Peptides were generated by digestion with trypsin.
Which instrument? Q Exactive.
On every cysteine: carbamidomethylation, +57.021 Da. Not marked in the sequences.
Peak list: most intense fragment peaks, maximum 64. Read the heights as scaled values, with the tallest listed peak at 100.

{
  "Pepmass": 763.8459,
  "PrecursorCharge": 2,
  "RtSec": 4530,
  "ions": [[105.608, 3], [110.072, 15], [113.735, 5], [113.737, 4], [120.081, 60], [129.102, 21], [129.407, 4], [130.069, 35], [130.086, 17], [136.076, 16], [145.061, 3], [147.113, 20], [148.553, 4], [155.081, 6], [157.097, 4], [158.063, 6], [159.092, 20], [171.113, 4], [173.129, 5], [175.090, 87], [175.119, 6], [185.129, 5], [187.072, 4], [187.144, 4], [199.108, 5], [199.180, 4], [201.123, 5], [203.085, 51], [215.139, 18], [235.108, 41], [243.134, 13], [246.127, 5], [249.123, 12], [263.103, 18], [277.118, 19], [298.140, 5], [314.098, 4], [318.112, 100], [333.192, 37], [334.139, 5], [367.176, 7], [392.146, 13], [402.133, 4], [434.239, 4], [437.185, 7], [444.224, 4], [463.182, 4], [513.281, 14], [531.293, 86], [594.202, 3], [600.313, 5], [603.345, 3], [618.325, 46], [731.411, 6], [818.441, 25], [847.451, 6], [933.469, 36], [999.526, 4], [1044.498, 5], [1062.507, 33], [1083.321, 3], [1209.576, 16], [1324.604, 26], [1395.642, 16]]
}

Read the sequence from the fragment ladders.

The precursor at m/z 763.8459 with charge 2+ has a neutral mass of 1525.677 Da.

y fragments, read from the C-terminus, starting with one water and one proton (19.018):
y1 147.113: +128.095 = K
y2 333.192: +186.079 = W
y3 434.239: +101.047 = T
y4 531.293: +97.054 = P
y5 618.325: +87.032 = S
y6 731.411: +113.086 = L/I
y7 818.441: +87.030 = S
y8 933.469: +115.028 = D
y9 1062.507: +129.038 = E
y10 1209.576: +147.069 = F
y11 1324.604: +115.028 = D
y12 1395.642: +71.038 = A
Remainder from the last y ion to MH+: 131.04 = M

Beginning at a proton (1.007), read the b ions from the N-terminus:
b2 203.085: +202.078 = perhaps A + M, or D + S, or T + T (order unknown)
b3 318.112: +115.027 = D

Spectrum assigned to MADFEDSLSPTWK (calc. 1525.676 Da). Telling L from I takes more than these masses.

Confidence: high
Peak annotations:
| m/z | ion |
|---|---|
| 120.081 | immonium F |
| 129.102 | y1-H2O |
| 130.086 | y1-NH3 |
| 147.113 | y1 |
| 159.092 | immonium W |
| 171.113 | internal PT-CO |
| 173.129 | internal SL-CO |
| 175.090 | a2 |
| 187.072 | internal AD |
| 199.108 | internal PT |
| 201.123 | internal SL |
| 203.085 | b2 |
| 235.108 | internal DF-CO |
| 249.123 | internal FE-CO |
| 263.103 | internal DF |
| 277.118 | internal FE |
| 318.112 | b3 |
| 333.192 | y2 |
| 334.139 | internal ADF |
| 392.146 | internal DFE |
| 434.239 | y3 |
| 463.182 | internal ADFE |
| 513.281 | y4-H2O |
| 531.293 | y4 |
| 600.313 | y5-H2O |
| 618.325 | y5 |
| 731.411 | y6 |
| 818.441 | y7 |
| 933.469 | y8 |
| 1044.498 | y9-H2O |
| 1062.507 | y9 |
| 1209.576 | y10 |
| 1324.604 | y11 |
| 1395.642 | y12 |